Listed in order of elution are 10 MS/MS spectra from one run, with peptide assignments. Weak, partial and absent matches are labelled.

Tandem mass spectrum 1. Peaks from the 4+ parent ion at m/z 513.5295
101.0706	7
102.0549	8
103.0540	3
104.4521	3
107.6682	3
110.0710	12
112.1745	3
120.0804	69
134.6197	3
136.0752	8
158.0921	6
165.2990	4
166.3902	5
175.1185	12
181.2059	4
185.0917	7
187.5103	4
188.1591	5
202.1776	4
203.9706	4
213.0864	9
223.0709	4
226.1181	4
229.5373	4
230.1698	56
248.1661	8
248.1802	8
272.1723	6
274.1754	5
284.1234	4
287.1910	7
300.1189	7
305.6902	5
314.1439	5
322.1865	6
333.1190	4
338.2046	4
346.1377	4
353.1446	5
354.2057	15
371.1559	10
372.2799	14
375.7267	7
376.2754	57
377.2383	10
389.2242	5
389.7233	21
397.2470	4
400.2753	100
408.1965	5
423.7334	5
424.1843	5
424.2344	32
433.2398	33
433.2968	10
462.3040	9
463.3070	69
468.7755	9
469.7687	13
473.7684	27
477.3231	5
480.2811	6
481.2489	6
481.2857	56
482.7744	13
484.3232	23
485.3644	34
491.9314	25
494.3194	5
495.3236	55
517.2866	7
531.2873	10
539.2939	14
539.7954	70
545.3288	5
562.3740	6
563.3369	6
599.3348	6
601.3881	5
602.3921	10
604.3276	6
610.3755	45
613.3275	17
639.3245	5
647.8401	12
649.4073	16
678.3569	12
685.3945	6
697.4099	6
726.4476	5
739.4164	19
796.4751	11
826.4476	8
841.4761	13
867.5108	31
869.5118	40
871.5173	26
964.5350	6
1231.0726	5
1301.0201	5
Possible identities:
- K(+229.16)HPDASVNFSEFSK(+229.16) (0.70)
- (+229.16)-KHPDASVNFSEFSK(+229.16) (0.25)
Peak annotations (first sequence): 102.0549 imm(E), 110.0710 imm(H), 120.0804 imm(F), 185.0917 int PD-CO, 213.0864 int PD, 230.1698 tag ion, 248.1661 b2++, 284.1234 int PDA, 305.6902 y3++, 322.1865 b7+++, 354.2057 b4++, 371.1559 int PDAS, 376.2754 y1, 389.7233 b5++, 424.2344 b6-H2O++, 433.2398 b6++, 463.3070 y2, 473.7684 b7-H2O++, 481.2489 b11+++, 482.7744 b7++, 495.3236 b2, 531.2873 b8-NH3++, 539.7954 b8++, 604.3276 b9-H2O++, 610.3755 y3, 613.3275 b9++, 647.8401 b10-H2O++, 739.4164 y4, 826.4476 y5, 964.5350 b7

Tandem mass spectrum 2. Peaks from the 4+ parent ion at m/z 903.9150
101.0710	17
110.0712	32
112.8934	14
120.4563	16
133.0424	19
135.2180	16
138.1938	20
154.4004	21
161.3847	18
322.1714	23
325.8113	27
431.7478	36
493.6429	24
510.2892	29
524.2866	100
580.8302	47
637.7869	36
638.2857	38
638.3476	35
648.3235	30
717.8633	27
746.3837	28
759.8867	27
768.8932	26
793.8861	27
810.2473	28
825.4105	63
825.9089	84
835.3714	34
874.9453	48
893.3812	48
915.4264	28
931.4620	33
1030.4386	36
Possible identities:
- (+229.16)-K(+229.16)C(+57.02)DGGAIN(+0.98)C(+57.02)TNVQVC(+57.02)DSPFHC(+57.02)TQEEAR (0.35)
- (+229.16)-K(+229.16)C(+57.02)DGGAINC(+57.02)TNVQVC(+57.02)DSPFHC(+57.02)TQEEAR selected as M+1 (0.15)
- (+229.16)-K(+229.16)C(+57.02)DGGAINC(+57.02)TNVQ(+0.98)VC(+57.02)DSPFHC(+57.02)TQEEAR (0.15)
- (+229.16)-K(+229.16)C(+57.02)DGGAINC(+57.02)TN(+0.98)VQVC(+57.02)DSPFHC(+57.02)TQEEAR (0.10)
Peak annotations (first sequence): 101.0710 imm(Q), 110.0712 imm(H), 133.0424 imm(C(cam)), 431.7478 b3++, 524.2866 b6++, 580.8302 b7++, 637.7869 y10++, 638.2857 y10++ 13C, 638.3476 b8++, 759.8867 b10-H2O++, 768.8932 b10++, 825.9089 b11++, 893.3812 y7, 1030.4386 y8

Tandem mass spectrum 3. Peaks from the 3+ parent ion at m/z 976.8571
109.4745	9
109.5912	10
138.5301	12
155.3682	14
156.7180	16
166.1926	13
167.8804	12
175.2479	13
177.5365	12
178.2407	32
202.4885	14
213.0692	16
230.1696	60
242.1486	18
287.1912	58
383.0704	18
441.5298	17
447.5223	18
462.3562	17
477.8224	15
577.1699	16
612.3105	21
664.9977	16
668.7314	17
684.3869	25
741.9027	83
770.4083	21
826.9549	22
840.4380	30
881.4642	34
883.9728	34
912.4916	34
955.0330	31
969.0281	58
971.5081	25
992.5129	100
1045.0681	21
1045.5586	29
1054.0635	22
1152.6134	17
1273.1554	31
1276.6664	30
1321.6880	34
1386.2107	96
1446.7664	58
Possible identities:
- (+229.16)-GPP(+15.99)GAAGSP(+15.99)GK(+229.16)DGLNGLP(+15.99)GPIGP(+15.99)P(+15.99)GPR (0.30)
- (+229.16)-GPP(+15.99)GAAGSP(+15.99)GK(+229.16)DGLNGLP(+15.99)GPIGPP(+15.99)GP(+15.99)R (0.30)
Peak annotations (first sequence): 230.1696 tag ion, 287.1912 b1, 612.3105 y6, 684.3869 b11++, 741.9027 b12++, 770.4083 b13++, 826.9549 b14++, 840.4380 b8, 881.4642 y26+++, 883.9728 b15++, 912.4916 b16++, 969.0281 b17++, 992.5129 y10, 1045.0681 y19++, 1045.5586 b19-NH3++, 1054.0635 b19++, 1152.6134 y22++, 1273.1554 y25++, 1276.6664 y13, 1321.6880 y26++, 1446.7664 y15

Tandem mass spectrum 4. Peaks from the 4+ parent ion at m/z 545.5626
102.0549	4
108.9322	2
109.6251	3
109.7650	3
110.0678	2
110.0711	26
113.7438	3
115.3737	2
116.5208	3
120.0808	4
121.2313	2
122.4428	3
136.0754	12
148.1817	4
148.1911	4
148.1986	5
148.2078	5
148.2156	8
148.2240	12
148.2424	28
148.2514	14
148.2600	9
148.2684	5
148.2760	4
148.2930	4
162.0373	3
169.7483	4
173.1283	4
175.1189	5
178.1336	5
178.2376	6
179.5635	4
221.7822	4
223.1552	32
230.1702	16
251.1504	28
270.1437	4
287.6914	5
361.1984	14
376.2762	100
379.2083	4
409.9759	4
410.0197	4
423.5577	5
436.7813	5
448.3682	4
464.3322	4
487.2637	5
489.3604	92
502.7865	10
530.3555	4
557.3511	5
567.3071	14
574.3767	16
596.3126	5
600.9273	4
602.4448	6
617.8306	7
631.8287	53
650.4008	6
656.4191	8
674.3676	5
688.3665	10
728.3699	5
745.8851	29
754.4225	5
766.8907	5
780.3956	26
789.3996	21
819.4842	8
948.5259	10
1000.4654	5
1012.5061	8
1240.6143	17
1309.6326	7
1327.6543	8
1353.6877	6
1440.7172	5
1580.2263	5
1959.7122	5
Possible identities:
- HLQLAIRGDEELDSLIK(+229.16) (0.99)
Modified residues: a TMT 6/10/11-plex tag on K17
Formula: C93[13C]4H164N25[15N]O30
Cleavages seen: 11 of 16
Protein: Histone H2A (H2AZ2, A0ABI7Y3M9)
Residues whose order the peaks leave open: H1-L2, L4-R7, G8-D9
Peak annotations: 102.0549 imm(E), 110.0711 imm(H), 223.1552 a2, 230.1702 tag ion, 251.1504 b2, 361.1984 b3-H2O, 376.2762 y1, 379.2083 b3, 489.3604 y2, 502.7865 b9++, 567.3071 b10++, 602.4448 y3, 631.8287 b11++, 674.3676 y10++, 688.3665 b12++, 745.8851 b13++, 780.3956 b14-H2O++, 789.3996 b14++

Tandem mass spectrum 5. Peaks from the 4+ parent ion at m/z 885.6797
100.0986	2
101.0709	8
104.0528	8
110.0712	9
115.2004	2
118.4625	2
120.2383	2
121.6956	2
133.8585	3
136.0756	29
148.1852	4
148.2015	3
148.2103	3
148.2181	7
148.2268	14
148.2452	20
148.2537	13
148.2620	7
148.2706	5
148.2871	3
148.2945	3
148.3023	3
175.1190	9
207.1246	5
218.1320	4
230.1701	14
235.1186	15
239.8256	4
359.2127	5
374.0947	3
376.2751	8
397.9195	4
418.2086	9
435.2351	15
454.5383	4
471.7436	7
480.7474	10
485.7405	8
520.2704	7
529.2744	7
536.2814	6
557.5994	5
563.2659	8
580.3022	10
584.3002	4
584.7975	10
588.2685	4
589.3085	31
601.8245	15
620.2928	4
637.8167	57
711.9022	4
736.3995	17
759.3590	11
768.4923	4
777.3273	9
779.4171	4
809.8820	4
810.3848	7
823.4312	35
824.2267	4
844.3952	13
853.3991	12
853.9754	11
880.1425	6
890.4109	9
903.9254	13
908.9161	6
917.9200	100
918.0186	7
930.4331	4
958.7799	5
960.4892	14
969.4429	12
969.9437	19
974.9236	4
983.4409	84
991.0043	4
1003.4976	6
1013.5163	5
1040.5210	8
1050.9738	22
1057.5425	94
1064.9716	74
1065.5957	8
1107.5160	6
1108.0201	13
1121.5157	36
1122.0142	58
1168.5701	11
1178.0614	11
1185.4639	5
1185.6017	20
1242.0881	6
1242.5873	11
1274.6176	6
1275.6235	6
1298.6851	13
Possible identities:
- (+229.16)-EC(+57.02)EEIIRN(+0.98)GGETSEMYLIQPHSSITPYR (0.99)
Modified residues: a TMT 6/10/11-plex tag on the N-terminus, carbamidomethylation on C2 and deamidation on N8
Formula: C149[13C]4H240N39[15N]O52S2
Cleavages seen: 21 of 27
Protein: Fibrinogen beta chain (FGB, A0ABI7Z0Z5)
Residues whose order the peaks leave open: C2-E4, G9-E11, S23-I24, P26-Y27
Peak annotations: 101.0709 imm(Q), 104.0528 imm(M), 110.0712 imm(H), 136.0756 imm(Y), 175.1190 y1, 207.1246 int PH-CO, 230.1701 tag ion, 235.1186 int PH, 359.2127 b1, 418.2086 y3-NH3, 435.2351 y3, 471.7436 y8-H2O++, 480.7474 y8++, 520.2704 y9-H2O++, 529.2744 y9++, 536.2814 y4, 580.3022 b7++, 584.3002 y10-H2O++, 620.2928 a3, 637.8167 b8++, 736.3995 y6, 759.3590 b11++, 777.3273 b4, 809.8820 b12++, 810.3848 b12++ 13C, 823.4312 y7, 844.3952 b13-H2O++, 853.3991 b13++, 890.4109 b5, 908.9161 b14-H2O++, 917.9200 b14++, 960.4892 y8, 974.9236 b15-NH3++, 983.4409 b15++, 1003.4976 b6, 1040.5210 y9-NH3, 1057.5425 y9, 1064.9716 b16++, 1121.5157 b17++, 1122.0142 b17++ 13C, 1168.5701 y10-NH3, 1178.0614 b18++, 1185.6017 y10, 1242.0881 b19++, 1242.5873 b19++ 13C, 1274.6176 b8, 1275.6235 b8 13C, 1298.6851 y11

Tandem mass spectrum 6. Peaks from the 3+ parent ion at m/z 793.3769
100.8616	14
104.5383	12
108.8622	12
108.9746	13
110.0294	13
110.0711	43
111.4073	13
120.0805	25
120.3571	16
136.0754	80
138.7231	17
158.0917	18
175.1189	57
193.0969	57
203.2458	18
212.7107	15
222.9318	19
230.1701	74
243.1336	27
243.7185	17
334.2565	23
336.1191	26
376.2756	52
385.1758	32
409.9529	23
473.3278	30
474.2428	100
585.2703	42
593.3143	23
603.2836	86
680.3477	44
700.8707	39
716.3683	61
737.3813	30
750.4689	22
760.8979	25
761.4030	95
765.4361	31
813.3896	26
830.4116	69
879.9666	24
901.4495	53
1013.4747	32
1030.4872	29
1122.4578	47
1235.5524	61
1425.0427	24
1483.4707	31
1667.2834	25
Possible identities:
- GYDYGPHFQGILEANLEGNAGR (0.90)
Modified residues: none
Formula: C105H152N30O34
Cleavages seen: 10 of 21
Protein: Fatty acid synthase (FASN, A0ABI7YDG3)
Residues whose order the peaks leave open: G1-D3, Y4-G10, G18-G21
Peak annotations: 110.0711 imm(H), 120.0805 imm(F), 136.0754 imm(Y), 158.0917 y1-NH3, 175.1189 y1, 193.0969 a2, 243.1336 int LE, 336.1191 b3, 474.2428 y5, 585.2703 y6-H2O, 603.2836 y6, 680.3477 int PHFQGI, 716.3683 y7, 813.3896 y8-NH3, 830.4116 y8, 901.4495 y9, 1030.4872 y10, 1122.4578 b10, 1235.5524 b11

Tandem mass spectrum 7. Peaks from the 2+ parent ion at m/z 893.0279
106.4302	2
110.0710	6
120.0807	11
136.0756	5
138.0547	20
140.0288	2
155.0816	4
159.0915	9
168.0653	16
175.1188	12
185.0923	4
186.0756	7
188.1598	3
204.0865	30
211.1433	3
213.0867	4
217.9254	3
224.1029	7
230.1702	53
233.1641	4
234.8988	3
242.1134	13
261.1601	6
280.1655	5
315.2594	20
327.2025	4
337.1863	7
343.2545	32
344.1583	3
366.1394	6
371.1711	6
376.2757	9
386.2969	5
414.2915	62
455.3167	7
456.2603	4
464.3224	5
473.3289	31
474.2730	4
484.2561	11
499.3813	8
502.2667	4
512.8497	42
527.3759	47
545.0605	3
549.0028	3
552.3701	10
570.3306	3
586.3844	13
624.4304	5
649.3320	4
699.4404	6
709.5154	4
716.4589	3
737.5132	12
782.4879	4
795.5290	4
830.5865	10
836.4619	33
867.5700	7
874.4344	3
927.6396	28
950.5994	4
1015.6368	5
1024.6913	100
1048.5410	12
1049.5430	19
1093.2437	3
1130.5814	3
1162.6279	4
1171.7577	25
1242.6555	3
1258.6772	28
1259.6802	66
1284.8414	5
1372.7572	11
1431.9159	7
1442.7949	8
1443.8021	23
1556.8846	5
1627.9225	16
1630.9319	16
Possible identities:
- (+229.16)-IALPLPN(+0.98)FSSLNLR (0.98)
Modified residues: a TMT 6/10/11-plex tag on the N-terminus and deamidation on N7
Formula: C80[13C]4H138N19[15N]O22
Cleavages seen: 7 of 13
Protein: Vimentin (VIM, A0ABI7YXG4)
Residues whose order the peaks leave open: P6-N7, F8-L13
Peak annotations: 120.0807 imm(F), 175.1188 y1, 230.1702 tag ion, 315.2594 a1, 343.2545 b1, 386.2969 a2, 414.2915 b2, 499.3813 a3, 527.3759 b3, 624.4304 b4, 709.5154 a5, 737.5132 b5, 836.4619 y7, 1048.5410 y9, 1258.6772 y11, 1442.7949 y13

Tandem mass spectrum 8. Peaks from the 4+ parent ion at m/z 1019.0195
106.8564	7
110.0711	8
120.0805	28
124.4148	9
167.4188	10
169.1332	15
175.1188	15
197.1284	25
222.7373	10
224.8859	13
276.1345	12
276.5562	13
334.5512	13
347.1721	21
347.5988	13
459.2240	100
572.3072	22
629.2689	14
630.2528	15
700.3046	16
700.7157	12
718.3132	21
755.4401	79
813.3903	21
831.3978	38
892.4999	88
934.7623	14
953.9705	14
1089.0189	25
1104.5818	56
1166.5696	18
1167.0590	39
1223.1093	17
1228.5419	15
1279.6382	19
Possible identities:
- QAFQGDAIPVFDLLILGVGPDGHTC(+57.02)SLFPDHPLLQER (0.90)
Modified residues: carbamidomethylation on C25
Formula: C185H282N48O54S
Cleavages seen: 11 of 36
Protein: 6-phosphogluconolactonase (PGLS, A0ABI8AAT1)
Residues whose order the peaks leave open: Q1-F3, Q4-A7, P9-L14, G17-D21, G22-F28, P29-D30, P32-E36
Peak annotations: 110.0711 imm(H), 120.0805 imm(F), 169.1332 int PV-CO, 175.1188 y1, 197.1284 int PV, 276.1345 int FQ, 347.1721 b3, 459.2240 int PVFD, 572.3072 int PVFDL, 629.2689 b6-H2O, 630.2528 b6-NH3, 700.3046 b7-H2O, 718.3132 b7, 755.4401 y6, 813.3903 b8-H2O, 831.3978 b8, 892.4999 y7, 953.9705 y16++, 1104.5818 y9, 1166.5696 y21++, 1223.1093 y22++, 1279.6382 y23++

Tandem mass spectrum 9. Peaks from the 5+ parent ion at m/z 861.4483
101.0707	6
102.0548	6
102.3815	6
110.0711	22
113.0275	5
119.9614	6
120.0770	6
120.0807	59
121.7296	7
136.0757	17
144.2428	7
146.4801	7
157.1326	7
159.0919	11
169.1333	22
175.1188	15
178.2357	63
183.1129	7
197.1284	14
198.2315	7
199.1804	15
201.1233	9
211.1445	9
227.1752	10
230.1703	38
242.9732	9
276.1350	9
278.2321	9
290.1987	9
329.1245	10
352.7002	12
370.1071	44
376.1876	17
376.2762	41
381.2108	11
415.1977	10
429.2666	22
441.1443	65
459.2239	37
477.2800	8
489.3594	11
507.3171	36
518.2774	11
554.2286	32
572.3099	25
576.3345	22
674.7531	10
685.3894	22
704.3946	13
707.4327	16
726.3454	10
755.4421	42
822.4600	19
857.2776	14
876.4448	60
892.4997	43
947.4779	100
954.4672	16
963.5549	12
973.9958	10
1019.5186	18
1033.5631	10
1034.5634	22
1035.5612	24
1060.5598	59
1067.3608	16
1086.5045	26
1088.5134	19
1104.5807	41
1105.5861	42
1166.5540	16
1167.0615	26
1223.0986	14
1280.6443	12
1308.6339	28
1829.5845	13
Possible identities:
- (+229.16)-QAFQGDAIPVFDLLILGVGPDGHTC(+57.02)SLFPDHPLLQER selected as M+1 (0.90)
Modified residues: a TMT 6/10/11-plex tag on the N-terminus and carbamidomethylation on C25
Formula: C193[13C]4H302N49[15N]O56S
Cleavages seen: 13 of 36
Protein: 6-phosphogluconolactonase (PGLS, A0ABI8AAT1)
Residues whose order the peaks leave open: Q1-A2, G5-D6, P9-I15, G17-V18, G19-F28, P29-D30, P32-E36
Peak annotations: 101.0707 imm(Q), 102.0548 imm(E), 110.0711 imm(H), 120.0807 imm(F), 175.1188 y1, 230.1703 tag ion, 376.1876 int FDL, 415.1977 y3-NH3, 429.2666 b2, 459.2239 int PVFD, 572.3099 int PVFDL, 576.3345 b3, 685.3894 int PVFDLL, 704.3946 b4, 755.4421 y6, 876.4448 b6, 892.4997 y7, 947.4779 b7, 1060.5598 b8, 1088.5134 y19++, 1104.5807 y9, 1105.5861 y9 13C, 1166.5540 y21++, 1167.0615 y21++ 13C, 1223.0986 y22++

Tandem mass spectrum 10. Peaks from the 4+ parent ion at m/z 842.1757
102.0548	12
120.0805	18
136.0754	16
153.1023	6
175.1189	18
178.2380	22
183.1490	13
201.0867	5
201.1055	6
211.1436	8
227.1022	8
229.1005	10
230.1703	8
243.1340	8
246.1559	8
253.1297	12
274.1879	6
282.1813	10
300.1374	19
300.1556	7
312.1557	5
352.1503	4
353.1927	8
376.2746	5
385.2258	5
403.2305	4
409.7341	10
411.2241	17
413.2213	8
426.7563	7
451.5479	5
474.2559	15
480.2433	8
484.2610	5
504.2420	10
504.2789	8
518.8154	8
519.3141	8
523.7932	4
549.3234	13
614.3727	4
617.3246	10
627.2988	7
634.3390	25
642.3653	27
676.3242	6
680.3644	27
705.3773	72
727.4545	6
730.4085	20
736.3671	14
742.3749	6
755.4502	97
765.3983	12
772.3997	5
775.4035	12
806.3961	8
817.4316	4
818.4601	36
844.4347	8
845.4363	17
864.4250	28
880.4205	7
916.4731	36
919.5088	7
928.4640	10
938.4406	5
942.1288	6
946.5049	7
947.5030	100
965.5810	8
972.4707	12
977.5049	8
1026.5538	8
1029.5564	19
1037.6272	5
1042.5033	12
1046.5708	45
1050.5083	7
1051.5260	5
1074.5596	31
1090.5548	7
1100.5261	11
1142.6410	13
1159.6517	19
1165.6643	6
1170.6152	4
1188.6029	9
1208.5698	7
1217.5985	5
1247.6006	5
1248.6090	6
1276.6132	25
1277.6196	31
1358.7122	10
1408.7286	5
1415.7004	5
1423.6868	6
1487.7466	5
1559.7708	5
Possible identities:
- (+229.16)-AFADALEVIPMALAENSGM(+15.99)NPIQTMTEVR selected as M+1 (0.60)
- (+229.16)-AFADALEVIPM(+15.99)ALAENSGMNPIQTMTEVR selected as M+1 (0.35)
Protein: T-complex protein 1 subunit epsilon (CCT5, A0ABI7YZ56)
Peak annotations (first sequence): 102.0548 imm(E), 120.0805 imm(F), 175.1189 y1, 230.1703 tag ion, 274.1879 y2, 300.1374 int PMA, 300.1556 int DAL, 403.2305 y3, 413.2213 int IPMA, 484.2610 int PMALA, 504.2789 y4, 519.3141 b3, 634.3390 b4, 705.3773 b5, 736.3671 y6, 818.4601 b6, 864.4250 y7, 919.5088 a7, 947.5030 b7, 977.5049 y8, 1046.5708 b8, 1074.5596 y9, 1159.6517 b9, 1188.6029 y10, 1415.7004 y13-CH4SO, 1423.6868 y26++

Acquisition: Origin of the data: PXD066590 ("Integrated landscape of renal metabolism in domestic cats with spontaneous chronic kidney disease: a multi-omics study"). Species sampled: Felis catus. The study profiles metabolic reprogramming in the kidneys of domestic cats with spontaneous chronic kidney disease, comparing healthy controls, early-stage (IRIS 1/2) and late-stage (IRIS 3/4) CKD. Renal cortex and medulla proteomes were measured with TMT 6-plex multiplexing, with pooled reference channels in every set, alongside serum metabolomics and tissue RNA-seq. Sample details: material: kidney medulla. Proteolysis was carried out with trypsin. MS used: Orbitrap Fusion Lumos.